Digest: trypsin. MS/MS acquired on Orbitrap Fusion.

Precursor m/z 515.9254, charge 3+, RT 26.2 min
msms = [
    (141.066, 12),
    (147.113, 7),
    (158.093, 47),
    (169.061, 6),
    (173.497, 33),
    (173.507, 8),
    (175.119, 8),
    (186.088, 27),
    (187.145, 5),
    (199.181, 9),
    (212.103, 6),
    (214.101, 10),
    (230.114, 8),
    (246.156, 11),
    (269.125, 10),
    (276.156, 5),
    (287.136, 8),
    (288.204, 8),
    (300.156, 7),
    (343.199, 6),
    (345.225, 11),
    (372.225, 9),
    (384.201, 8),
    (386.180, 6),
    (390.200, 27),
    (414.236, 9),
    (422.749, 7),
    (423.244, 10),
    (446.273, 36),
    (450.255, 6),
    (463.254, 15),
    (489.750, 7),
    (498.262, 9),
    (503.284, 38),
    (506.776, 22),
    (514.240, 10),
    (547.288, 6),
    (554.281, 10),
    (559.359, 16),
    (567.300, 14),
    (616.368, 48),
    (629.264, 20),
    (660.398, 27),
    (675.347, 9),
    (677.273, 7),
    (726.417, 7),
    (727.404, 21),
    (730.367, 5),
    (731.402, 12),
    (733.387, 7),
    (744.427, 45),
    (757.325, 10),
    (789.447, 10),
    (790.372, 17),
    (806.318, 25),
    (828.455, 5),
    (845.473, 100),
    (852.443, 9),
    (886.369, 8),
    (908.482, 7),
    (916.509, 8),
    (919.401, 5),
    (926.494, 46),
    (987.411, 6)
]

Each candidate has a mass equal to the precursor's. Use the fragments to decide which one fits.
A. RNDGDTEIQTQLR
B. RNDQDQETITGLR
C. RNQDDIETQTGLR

RNDQDQETITGLR, choice B.

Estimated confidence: 0.99
Peaks accounted for: y(1)-17 = 158.093, y(1) = 175.119, y(2) = 288.204, y(3) = 345.225, b(3) = 386.180, y(4) = 446.273, y(8)-18^2+ = 450.255, b(4) = 514.240, y(5) = 559.359, b(5) = 629.264, b(6) = 757.325, y(7) = 789.447, b(7) = 886.369, b(8) = 987.411
Probable second peptide in the scan: NATQILNEK (2+, m/z 515.78): y(1) = 147.113, b(2) = 186.088, y(2) = 276.156, b(3) = 287.136, y(3) = 390.200, y(4) = 503.284, y(5) = 616.368, y(6) = 744.427, y(7) = 845.473, y(8) = 916.509